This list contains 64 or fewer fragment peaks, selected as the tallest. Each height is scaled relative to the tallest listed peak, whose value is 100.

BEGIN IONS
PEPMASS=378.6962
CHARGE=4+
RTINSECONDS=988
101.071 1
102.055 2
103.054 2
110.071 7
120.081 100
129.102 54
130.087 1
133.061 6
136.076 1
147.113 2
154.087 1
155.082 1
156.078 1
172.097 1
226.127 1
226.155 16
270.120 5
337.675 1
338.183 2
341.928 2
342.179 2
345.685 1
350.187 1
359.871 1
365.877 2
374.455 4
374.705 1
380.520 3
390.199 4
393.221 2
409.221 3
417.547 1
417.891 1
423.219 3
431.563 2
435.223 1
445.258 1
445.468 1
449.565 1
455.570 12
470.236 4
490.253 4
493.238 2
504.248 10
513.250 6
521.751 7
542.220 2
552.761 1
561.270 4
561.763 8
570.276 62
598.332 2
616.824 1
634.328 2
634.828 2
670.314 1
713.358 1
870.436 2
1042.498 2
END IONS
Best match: FPKPGGSQDKSLHN, 0.99
Molecular formula: C66H102N20O21; Calculated monoisotopic mass: 1510.7528 Da; Precursor mass error: +1.9 ppm; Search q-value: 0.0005; From protein: Secretogranin-3 (SCG3, Q8WXD2); Taxon: Homo sapiens; Neutral mass: 1510.756 Da; Residues whose order the peaks leave open: G6-Q8, S11-L12
Interpreted peaks:
immonium Q: 101.07
immonium H: 110.07
immonium F: 120.08
y1: 133.06
internal PG: 155.08
internal PK: 226.16
y2: 270.12
internal SLH: 338.18
y13⁴⁺: 341.93
y13⁴⁺ isotope: 342.18
y11³⁺: 380.52
y12³⁺: 423.22
y13³⁺: 455.57
y4: 470.24
y9²⁺: 493.24
y10²⁺: 521.75
internal PGGSQD: 542.22
y11-H2O²⁺: 561.27
y11-NH3²⁺: 561.76
y11²⁺: 570.28
y5: 598.33
y12²⁺: 634.33
y12²⁺ isotope: 634.83
y6: 713.36
y10: 1042.50

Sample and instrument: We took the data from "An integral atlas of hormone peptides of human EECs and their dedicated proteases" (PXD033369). Sample: Homo sapiens. Conditions of this sample: genotype: wild type. These are peptides measured without any protease digest. Analysis was carried out on Orbitrap Exploris 480.